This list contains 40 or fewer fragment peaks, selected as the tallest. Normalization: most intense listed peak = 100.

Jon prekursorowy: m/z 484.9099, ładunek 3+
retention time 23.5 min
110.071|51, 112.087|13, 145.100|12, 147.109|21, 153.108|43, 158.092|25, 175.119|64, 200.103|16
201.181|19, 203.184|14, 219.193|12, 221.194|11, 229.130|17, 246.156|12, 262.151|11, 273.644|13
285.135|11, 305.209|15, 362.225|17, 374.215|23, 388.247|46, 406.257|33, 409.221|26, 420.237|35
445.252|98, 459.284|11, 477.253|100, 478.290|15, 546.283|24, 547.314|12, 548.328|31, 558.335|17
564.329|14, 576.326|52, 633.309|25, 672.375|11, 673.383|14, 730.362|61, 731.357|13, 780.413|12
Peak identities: y1 +R (175.119) | y2 +S (262.151) | y3 +F (409.221) | y4 +H (546.283) | y4(2+) (273.644) | y5 +S (633.309) | y6 +P (730.362) | b1 +(itraq8)-N(deam) (420.237) | b2 +G (477.253) | b3 +V (576.326) | y1-NH3 (158.092) | a3 (548.328) | int HF (285.135) | immonium H (110.071) | immonium R-NH3 (112.087)
Possible identities:
  (itraq8)-N(deam)GVM(ox)PSHFSR: 99%
Modified residues: an iTRAQ 8-plex tag on the N-terminus, deamidation on N1 and oxidation on M4
Formula: C55[13C]7H97N18[15N]O19S
Theoretical neutral mass: 1451.7134 Da
Intensity explained: 51%
Bonds covered: 9 of 9
Observed mass: 1451.708 Da

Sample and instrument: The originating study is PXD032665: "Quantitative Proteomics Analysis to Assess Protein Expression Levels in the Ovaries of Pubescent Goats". Organism: Capra hircus. Experimental condition: strain: Anhui white goat; material: ovary; itraq mix: prepubertal and pubertal ovaries. Proteins were proteolysed with trypsin. Instrument = Q Exactive HF.